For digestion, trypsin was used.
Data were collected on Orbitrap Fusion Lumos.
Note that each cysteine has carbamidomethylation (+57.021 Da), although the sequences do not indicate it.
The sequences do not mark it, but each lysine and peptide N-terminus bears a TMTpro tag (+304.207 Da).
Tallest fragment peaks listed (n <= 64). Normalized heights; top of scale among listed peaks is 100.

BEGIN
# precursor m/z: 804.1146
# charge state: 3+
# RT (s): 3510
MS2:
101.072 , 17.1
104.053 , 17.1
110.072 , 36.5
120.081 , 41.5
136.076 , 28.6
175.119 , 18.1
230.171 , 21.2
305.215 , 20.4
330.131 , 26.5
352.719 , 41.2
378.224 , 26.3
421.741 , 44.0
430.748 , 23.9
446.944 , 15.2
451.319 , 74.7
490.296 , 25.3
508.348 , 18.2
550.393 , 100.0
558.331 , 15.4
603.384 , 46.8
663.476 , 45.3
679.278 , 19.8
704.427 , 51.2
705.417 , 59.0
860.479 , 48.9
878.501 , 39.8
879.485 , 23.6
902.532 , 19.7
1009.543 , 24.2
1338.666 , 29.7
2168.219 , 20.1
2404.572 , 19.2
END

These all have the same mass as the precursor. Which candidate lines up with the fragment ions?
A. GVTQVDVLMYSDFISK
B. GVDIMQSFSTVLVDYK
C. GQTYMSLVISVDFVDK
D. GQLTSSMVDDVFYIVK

It is D, GQLTSSMVDDVFYIVK. Matches (b and y ions) = 1 for A, 1 for B, 2 for C and 9 for D.

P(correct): 99%
Peak identities: 101.072 is imm(Q), 104.053 is imm(M), 120.081 is imm(F), 136.076 is imm(Y), 305.215 is cleaved tag, 330.131 is internal VDD, 451.319 is y1, 490.296 is b2, 550.393 is y2, 603.384 is b3, 663.476 is y3, 704.427 is b4, 860.479 is b6-H2O, 878.501 is b6, 1009.543 is b7, 1338.666 is b10